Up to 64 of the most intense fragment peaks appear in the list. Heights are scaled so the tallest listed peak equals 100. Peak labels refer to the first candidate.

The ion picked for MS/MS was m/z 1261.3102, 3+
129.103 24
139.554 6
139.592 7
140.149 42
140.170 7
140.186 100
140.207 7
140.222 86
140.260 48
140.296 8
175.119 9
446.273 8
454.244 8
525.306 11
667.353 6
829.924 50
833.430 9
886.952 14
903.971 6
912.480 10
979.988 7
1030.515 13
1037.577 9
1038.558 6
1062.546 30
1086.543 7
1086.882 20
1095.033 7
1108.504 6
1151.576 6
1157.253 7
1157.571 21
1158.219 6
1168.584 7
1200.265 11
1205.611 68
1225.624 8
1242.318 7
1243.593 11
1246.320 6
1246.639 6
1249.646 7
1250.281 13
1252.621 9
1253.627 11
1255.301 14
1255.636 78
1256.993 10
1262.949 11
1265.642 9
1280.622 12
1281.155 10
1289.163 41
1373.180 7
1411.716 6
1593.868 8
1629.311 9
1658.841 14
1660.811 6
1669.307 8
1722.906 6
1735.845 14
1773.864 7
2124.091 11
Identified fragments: {"precursor-NH3+++": 1255.636, "y(11)": 1205.611, "y(15)++": 829.924, "b(23)++": 1289.163, "b(19)++": 1062.546, "y(16)++": 886.952, "precursor-H2O+++": 1255.301, "y(15)": 1658.841, "y(18)++": 1030.515, "b(5)": 525.306, "b(19)": 2124.091, "b(17)++": 912.480, "b(9)": 1037.577, "y(29)++": 1629.311, "y(1)": 175.119, "y(8)": 833.430, "b(15)": 1593.868, "int. PNNK": 454.244, "y(4)": 446.273, "y(19)++": 1095.033, "y(25)++": 1373.180, "y(17)++": 979.988, "b(17)-NH3++": 903.971, "b(16)": 1722.906, "y(20)++": 1151.576, "y(12)++": 667.353}
Possible identities:
- ALKPDNRIESEGGLIETWNPNNKPFQC[+57.0215]AGVALSR [highly likely, 90%]
Modifications: carbamidomethylation on C27 | Formula: C164H261N49O52S | Mass error: +2.2 ppm | Explained intensity: 44% | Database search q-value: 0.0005 | Residues whose order the peaks leave open: A1-D5, N6-E9, S10-L14, P20-N22, P24-Q26, C27-V30, A31-S33

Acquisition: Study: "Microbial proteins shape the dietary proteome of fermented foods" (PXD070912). The sample: material: tempeh; extract: SDS lysate, S-Trap tryptic peptides. The sample was digested using trypsin. Note that the data were acquired on Orbitrap Exploris 480 with HCD fragmentation.